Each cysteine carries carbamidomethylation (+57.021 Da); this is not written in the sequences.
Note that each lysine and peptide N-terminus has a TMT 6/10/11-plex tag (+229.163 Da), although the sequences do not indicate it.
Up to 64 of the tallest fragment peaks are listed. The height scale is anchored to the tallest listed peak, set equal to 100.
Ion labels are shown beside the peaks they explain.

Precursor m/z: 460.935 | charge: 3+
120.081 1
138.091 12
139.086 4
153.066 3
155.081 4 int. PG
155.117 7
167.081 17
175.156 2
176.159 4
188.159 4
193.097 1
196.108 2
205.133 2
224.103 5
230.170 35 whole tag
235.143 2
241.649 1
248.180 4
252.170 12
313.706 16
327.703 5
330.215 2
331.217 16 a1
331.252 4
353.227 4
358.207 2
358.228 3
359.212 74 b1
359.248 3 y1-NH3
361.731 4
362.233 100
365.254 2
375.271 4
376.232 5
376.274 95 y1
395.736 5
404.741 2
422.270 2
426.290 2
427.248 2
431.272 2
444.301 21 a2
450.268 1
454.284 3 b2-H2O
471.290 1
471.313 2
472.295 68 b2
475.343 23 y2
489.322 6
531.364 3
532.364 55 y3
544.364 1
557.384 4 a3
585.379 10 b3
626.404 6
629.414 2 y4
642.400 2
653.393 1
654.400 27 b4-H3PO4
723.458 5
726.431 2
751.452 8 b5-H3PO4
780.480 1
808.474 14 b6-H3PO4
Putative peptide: ELLS[Phospho]PGVK - confident, 99%
Modified residues: phosphorylation on S4 | Backbone bonds with an ion: 7 of 7 | Source protein: Ubiquitin carboxyl-terminal hydrolase 10 (USP10, Q14694) | Position in protein: 715-722 | Protein's organism: Homo sapiens | Precursor neutral mass: 1379.783 Da | Order not shown by the fragments: none

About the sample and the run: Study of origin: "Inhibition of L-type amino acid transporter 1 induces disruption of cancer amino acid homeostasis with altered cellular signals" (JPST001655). The origin of the sample is Homo sapiens. Sample details: material: biliary tract cancer cells; strain: KKU-213; time: 30 min; extract: Fe(III)-IMAC phosphopeptide enrichment. Digestion was done with trypsin. Instrument for these spectra: Q Exactive.